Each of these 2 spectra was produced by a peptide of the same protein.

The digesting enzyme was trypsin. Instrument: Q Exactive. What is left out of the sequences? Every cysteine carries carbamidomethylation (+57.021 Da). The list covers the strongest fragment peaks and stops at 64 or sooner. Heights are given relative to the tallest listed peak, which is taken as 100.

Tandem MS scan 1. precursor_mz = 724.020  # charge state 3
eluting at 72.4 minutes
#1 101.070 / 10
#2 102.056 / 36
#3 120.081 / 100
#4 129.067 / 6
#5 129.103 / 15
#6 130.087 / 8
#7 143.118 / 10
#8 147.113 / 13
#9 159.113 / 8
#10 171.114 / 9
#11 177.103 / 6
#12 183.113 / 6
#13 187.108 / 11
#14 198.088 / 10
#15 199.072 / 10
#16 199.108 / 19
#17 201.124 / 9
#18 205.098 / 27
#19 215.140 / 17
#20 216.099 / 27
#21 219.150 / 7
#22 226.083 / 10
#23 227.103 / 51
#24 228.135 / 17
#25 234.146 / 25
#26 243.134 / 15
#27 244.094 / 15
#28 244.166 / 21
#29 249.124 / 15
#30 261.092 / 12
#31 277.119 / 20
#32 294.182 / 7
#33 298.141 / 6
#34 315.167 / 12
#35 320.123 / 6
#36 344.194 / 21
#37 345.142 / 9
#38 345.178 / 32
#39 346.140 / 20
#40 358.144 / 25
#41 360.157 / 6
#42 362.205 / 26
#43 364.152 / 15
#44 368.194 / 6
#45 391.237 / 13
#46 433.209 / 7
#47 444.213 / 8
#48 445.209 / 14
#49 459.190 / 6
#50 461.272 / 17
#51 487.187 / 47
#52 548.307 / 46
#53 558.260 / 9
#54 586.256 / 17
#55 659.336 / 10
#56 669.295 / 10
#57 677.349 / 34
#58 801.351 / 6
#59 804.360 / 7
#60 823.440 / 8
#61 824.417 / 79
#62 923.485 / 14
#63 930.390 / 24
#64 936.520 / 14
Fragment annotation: y1 (147.113); y2 (234.146); y3 (362.205); y4 (461.272); y5 (548.307); y6 (677.349); y7 (824.417); y8 (923.485); b2 (205.098); b7 (804.360); y1-H2O (129.103); y1-NH3 (130.087); y3-H2O (344.194); y3-NH3 (345.178); y6-H2O (659.336); a2 (177.103); internal GI-CO (143.118); internal SV-CO (159.113); internal GI (171.114); internal VT-H2O (183.113); internal SV (187.108); internal TN-H2O (198.088); internal PE-CO (199.108); internal VT (201.124); internal TN (216.099); internal NE-H2O (226.083); internal PE (227.103); internal VQ (228.135); internal NE (244.094); internal FE-CO (249.124); internal EM (261.092); internal FE (277.119); internal VTN (315.167); internal TNE (345.142); internal FES-H2O (346.140); internal PEM (358.144); internal MEV (360.157); internal FES (364.152); internal EVTN (444.213); internal PEME (487.187); internal PEMEV (586.256); Q immonium (101.070); E immonium (102.056); F immonium (120.081)
Suggested sequence: FGIPEMEVTNEVFESVQSK
Assignment confidence: very strong, 99%

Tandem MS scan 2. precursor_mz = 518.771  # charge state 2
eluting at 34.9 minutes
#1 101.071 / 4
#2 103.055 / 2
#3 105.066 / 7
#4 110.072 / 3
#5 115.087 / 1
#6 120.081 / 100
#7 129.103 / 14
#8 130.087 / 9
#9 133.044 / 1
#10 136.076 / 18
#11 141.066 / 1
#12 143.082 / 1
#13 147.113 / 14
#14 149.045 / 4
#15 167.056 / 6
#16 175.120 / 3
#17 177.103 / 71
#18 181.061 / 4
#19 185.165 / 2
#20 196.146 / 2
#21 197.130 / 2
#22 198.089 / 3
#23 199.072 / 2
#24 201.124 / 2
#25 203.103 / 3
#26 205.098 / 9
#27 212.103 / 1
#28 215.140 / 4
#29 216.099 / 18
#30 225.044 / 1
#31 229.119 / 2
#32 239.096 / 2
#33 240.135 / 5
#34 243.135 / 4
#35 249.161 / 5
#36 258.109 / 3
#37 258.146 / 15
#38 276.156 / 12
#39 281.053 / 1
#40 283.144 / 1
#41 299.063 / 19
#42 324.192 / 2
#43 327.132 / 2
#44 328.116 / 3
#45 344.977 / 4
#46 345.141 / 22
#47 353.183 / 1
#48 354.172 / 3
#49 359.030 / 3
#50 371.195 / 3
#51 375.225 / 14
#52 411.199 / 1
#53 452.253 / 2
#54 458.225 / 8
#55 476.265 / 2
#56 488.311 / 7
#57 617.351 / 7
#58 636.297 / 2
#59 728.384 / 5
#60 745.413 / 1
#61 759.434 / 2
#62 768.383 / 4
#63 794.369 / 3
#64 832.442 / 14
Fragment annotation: y1 (147.113); y2 (276.156); y3 (375.225); y4 (488.311); y5 (617.351); y6 (745.413); y7 (832.442); b2 (205.098); y1-H2O (129.103); y1-NH3 (130.087); y2-H2O (258.146); y6-NH3 (728.384); a2 (177.103); internal SQ-H2O (198.089); internal VE-CO (201.124); internal EI-CO (215.140); internal SQ (216.099); internal VE (229.119); internal EI (243.135); internal QE (258.109); internal SQE-H2O (327.132); internal SQE (345.141); internal QEI-H2O (353.183); internal QEI (371.195); internal SQEI (458.225); Q immonium (101.071); F immonium (120.081)
Suggested sequence: GFSQEIVEK
Assignment confidence: very strong, 99%

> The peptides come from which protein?
Ornithine carbamoyltransferase (HMPREF9195_01151, A0AA87TEX5, Treponema medium).

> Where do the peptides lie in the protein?
GFSQEIVEK (109-117), FGIPEMEVTNEVFESVQSK (291-309).

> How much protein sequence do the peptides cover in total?
28 of the 330 residues, or 8%.